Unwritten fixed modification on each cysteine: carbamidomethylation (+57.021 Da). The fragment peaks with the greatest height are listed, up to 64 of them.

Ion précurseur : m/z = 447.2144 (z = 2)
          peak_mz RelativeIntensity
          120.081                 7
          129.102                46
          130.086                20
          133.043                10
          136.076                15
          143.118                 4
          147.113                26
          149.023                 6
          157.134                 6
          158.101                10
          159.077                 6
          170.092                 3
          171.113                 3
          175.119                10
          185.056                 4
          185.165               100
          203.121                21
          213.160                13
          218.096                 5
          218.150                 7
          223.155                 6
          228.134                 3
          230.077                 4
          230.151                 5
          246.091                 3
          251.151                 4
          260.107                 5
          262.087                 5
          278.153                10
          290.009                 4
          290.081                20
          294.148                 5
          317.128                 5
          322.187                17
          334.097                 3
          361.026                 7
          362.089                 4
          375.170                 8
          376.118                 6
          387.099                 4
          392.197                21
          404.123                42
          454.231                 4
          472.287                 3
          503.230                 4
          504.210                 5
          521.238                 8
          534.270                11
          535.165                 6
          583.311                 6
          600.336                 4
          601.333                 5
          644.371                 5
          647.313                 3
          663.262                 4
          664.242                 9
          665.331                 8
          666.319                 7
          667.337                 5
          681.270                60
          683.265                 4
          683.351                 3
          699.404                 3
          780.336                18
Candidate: LVCENMK (0.99)
Calculated monoisotopic mass: 892.4147 Da
Mass error: -0.5 ppm
Bond coverage: 6 of 6
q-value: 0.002
Observed mass: 892.414 Da
Order not shown by the fragments: none
Assigned peaks: y1 +K 147.113; y2 +M 278.153; y3 +N 392.197; y4 +E 521.238; y5 +C 681.270; y6 +V 780.336; b2 +LV 213.160; y1-18 129.102; y1-17 130.086; y3-17 375.170; y4-18 503.230; y4-17 504.210; y5-18 663.262; y5-17 664.242; a2 185.165; NM-28 internal 218.096; NM internal 246.091; VC internal 260.107; CE-28 internal 262.087; CE internal 290.081; CEN internal 404.123; CENM internal 535.165; Imm-C(cam) 133.043

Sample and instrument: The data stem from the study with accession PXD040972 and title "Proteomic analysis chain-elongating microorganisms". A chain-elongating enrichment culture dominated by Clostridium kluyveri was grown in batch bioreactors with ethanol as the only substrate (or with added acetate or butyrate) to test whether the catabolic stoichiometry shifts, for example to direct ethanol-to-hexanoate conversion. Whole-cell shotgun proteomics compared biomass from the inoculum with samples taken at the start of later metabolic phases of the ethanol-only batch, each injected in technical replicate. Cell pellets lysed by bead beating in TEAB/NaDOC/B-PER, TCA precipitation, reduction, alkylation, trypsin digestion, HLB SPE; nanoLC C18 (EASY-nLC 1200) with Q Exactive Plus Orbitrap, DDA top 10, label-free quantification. Recorded for this sample: organism: Clostridium kluyveri-dominated enrichment culture; material: cell pellet; medium: mineral medium. Protease: trypsin. Dissociation method: HCD.